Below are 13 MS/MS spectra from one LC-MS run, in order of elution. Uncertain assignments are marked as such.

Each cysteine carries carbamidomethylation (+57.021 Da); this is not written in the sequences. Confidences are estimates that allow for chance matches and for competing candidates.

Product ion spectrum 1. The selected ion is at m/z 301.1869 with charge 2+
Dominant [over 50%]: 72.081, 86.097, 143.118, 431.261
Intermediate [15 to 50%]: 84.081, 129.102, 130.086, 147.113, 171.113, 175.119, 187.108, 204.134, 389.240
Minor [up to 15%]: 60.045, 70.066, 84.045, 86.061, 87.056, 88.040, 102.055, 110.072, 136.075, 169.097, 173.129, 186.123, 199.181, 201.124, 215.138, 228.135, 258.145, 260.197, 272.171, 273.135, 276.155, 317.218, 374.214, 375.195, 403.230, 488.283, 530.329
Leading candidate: AVGGLGK, 0.90
Modifications: none
Molecular formula: C26H48N8O8
Intensity explained: 75%
Bond coverage: 6 of 6
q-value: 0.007
Protein match: Dermcidin (DCD, P81605)
Protein positions: 76-82
Marked peaks: 72.08 -> V immonium, 84.08 -> K-NH3 immonium, 86.10 -> L/I immonium, 129.10 -> y1-H2O, 130.09 -> y1-NH3, 143.12 -> a2, 147.11 -> y1, 171.11 -> b2, 186.12 -> y2-H2O, 187.11 -> y2-NH3, 204.13 -> y2, 228.14 -> b3, 317.22 -> y3, 431.26 -> y5, 530.33 -> y6

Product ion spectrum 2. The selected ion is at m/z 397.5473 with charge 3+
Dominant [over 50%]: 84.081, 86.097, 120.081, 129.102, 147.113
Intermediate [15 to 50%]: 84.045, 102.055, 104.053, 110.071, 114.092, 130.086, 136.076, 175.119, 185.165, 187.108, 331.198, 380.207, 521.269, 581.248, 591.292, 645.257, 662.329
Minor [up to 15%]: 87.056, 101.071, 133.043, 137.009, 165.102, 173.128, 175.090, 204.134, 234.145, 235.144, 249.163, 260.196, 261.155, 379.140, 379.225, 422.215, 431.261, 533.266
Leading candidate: not identified

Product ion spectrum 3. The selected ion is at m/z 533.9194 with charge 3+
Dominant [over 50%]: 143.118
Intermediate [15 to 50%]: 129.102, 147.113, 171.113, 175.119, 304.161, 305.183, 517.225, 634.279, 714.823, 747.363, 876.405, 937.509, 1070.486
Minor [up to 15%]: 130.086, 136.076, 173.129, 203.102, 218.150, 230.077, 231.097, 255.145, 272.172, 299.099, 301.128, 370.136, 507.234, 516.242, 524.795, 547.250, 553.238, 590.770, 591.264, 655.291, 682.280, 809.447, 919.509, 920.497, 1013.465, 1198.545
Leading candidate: AVTEQGHELSNEER with an M+1 precursor, 0.90
Modifications: none
Molecular formula: C64H103N21O27
Intensity explained: 61%
Bond coverage: 10 of 13
Marked peaks: 143.12 -> a2, 171.11 -> b2, 175.12 -> y1, 203.10 -> int TE-CO, 231.10 -> int TE, 304.16 -> y2, 507.23 -> y8++, 547.25 -> y4, 590.77 -> y10-H2O++, 591.26 -> y10-NH3++, 634.28 -> y5, 655.29 -> y11-H2O++, 714.82 -> y12++, 747.36 -> y6, 876.41 -> y7, 1013.47 -> y8, 1070.49 -> y9, 1198.55 -> y10

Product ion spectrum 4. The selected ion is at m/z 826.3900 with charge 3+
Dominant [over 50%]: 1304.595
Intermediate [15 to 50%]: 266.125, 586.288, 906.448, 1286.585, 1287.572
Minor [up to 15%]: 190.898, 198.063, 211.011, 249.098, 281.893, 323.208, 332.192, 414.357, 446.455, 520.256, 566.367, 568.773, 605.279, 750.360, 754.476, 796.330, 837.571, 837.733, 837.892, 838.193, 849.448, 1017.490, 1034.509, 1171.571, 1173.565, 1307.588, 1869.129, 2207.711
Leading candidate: unknown

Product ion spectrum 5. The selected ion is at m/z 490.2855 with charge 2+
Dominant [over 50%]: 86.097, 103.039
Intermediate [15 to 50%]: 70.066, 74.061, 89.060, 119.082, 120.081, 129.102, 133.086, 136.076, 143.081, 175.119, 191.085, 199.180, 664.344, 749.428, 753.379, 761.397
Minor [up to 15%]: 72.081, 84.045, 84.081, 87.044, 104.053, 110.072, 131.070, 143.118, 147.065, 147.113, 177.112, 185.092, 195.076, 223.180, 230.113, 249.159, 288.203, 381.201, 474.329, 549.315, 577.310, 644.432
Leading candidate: unidentified

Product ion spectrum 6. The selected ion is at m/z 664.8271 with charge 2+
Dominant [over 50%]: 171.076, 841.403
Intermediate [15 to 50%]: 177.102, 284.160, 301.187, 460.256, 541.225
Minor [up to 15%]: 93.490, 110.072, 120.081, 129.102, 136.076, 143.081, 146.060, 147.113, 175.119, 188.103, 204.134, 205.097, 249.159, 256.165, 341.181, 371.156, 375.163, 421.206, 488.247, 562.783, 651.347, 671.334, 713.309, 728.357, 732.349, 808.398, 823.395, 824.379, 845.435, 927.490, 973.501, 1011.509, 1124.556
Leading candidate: FGAAHIWENGAR, 0.35 or another sequence or form, 0.65
Marked peaks: 110.07 -> H immonium, 120.08 -> F immonium, 175.12 -> y1, 177.10 -> a2, 205.10 -> b2, 562.78 -> y10++, 732.35 -> y6, 845.44 -> y7, 1124.56 -> y10

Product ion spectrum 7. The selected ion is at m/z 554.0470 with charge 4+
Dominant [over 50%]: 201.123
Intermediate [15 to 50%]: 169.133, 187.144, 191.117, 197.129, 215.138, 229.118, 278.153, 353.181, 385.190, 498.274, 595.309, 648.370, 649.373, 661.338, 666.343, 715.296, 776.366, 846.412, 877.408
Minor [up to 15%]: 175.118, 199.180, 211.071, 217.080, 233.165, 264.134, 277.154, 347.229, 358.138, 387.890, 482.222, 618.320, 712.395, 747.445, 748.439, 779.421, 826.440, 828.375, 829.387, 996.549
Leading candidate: no reliable match

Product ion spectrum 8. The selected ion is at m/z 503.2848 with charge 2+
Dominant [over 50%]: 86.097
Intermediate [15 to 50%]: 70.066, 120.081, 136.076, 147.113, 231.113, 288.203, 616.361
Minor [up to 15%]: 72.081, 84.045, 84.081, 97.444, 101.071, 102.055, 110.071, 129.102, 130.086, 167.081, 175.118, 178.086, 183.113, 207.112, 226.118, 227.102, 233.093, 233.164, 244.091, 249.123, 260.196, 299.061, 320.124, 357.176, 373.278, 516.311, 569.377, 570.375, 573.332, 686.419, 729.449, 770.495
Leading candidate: EFLNELLK, 0.85 or another sequence or form, 0.15
Modifications: none
Molecular formula: C47H76N10O14
Intensity explained: 56%
Bond coverage: 5 of 7
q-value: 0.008
Protein match: Ubiquitin-protein ligase E3C (Ube3c, Q80U95)
Protein positions: 775-782
Marked peaks: 84.05 -> E-H2O immonium, 84.08 -> K-NH3 immonium, 86.10 -> L/I immonium, 102.06 -> a1, 120.08 -> F immonium, 129.10 -> y1-H2O, 130.09 -> y1-NH3, 147.11 -> y1, 244.09 -> int NE, 249.12 -> a2, 260.20 -> y2, 357.18 -> int LNE, 373.28 -> y3, 616.36 -> y5, 729.45 -> y6

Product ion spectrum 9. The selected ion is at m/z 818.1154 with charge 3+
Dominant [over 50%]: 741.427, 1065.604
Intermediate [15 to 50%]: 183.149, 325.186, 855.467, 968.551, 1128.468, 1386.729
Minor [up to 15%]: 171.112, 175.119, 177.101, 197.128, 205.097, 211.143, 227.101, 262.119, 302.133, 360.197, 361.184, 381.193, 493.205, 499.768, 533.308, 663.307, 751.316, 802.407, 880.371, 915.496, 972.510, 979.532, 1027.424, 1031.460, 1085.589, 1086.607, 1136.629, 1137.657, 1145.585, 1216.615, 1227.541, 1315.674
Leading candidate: no reliable match

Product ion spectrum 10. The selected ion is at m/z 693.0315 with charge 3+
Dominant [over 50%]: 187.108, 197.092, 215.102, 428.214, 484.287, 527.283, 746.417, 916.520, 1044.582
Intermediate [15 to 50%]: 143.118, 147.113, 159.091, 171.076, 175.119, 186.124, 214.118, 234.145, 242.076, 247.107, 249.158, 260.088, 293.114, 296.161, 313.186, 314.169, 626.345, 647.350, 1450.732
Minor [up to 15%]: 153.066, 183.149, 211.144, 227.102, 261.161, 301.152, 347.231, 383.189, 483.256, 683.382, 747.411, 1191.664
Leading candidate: no reliable match

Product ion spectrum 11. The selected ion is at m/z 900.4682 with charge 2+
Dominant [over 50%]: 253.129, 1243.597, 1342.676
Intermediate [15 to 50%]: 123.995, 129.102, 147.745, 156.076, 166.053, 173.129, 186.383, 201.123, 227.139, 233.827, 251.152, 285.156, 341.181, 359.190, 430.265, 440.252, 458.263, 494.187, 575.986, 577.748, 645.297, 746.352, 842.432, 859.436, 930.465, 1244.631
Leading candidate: none found

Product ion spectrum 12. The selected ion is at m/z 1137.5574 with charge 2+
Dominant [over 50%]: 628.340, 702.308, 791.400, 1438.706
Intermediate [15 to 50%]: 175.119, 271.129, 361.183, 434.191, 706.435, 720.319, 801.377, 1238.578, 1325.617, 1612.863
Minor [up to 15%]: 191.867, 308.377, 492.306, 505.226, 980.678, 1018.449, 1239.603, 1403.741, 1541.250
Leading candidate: not identified

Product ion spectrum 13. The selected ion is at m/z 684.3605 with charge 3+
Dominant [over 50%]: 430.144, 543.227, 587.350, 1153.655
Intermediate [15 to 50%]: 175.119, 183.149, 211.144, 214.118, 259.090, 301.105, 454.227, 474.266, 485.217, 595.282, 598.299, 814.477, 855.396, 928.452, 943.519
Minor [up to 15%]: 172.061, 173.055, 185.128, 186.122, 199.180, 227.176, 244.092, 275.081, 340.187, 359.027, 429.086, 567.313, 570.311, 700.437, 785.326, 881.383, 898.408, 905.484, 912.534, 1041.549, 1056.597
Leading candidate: GDQPLCNIPIENILAVER, 0.99
Modifications: only the fixed ones
Molecular formula: C88H147N25O29S
Intensity explained: 62%
Bond coverage: 10 of 17
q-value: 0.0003
Protein match: Ras GTPase-activating protein 3 (Rasa3, Q60790)
Protein positions: 617-634
Marked peaks: 173.06 -> b2, 175.12 -> y1, 183.15 -> int PL-CO, 185.13 -> int LA, 199.18 -> int IL-CO, 211.14 -> int PL, 227.18 -> int IL, 244.09 -> int DQ, 275.08 -> int CN, 340.19 -> int PIE, 454.23 -> int DQPL, 474.27 -> y4, 485.22 -> int PLCN, 567.31 -> int PIENI, 587.35 -> y5, 598.30 -> int PLCNI, 700.44 -> y6, 785.33 -> b7, 814.48 -> y7, 881.38 -> b8-NH3, 898.41 -> b8, 943.52 -> y8, 1056.60 -> y9, 1153.66 -> y10

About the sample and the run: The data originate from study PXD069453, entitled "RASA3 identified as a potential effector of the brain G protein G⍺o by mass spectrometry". Organism(s): Mus musculus. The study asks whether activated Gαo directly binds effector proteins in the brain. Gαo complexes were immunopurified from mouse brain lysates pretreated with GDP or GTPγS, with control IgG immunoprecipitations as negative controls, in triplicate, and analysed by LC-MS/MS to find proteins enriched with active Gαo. The sample: material: whole brain lysate immunoprecipitate; treatment: anti-Gαo IP, GTPγS; dose: 100 µM nucleotide; extract: gel plug in-gel tryptic digest. Cleavage enzyme: trypsin. Instrument used: Q Exactive Plus. Fragmentation used: HCD.